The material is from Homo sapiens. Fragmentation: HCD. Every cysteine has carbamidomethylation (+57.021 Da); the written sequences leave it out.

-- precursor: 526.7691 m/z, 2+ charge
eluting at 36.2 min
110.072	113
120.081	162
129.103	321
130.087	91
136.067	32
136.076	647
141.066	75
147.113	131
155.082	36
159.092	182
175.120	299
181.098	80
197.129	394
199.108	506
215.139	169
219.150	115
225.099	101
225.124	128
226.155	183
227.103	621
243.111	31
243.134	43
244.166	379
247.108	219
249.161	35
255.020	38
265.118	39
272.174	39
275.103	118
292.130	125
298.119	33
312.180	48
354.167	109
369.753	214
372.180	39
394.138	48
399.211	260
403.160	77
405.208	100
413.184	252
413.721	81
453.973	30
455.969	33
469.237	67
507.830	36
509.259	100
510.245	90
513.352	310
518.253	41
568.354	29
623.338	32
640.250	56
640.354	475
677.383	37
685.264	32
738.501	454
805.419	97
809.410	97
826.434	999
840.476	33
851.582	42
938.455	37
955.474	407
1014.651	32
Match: PEWLQSHR, probability 99%
Mods: none
Formula: C47H69N15O13
Calculated monoisotopic mass: 1051.5199 Da
Share of listed intensity explained: 47%
Bond coverage: 6 of 7
Species: Homo sapiens
Residues whose order the peaks leave open: L4-Q5
Matched peaks:
y1: 175.12
y2: 312.18
y3: 399.21
y5: 640.35
y6: 826.43
y6^2: 413.72
y7: 955.47
b2: 227.10
b3: 413.18
y4-H2O: 509.26
y4-NH3: 510.25
y6-NH3: 809.41
y6-NH3^2: 405.21
y7-NH3: 938.46
y7-H2O^2: 469.24
a2: 199.11
parent-NH3^2: 518.25
int SH: 225.10
H immonium: 110.07
W immonium: 159.09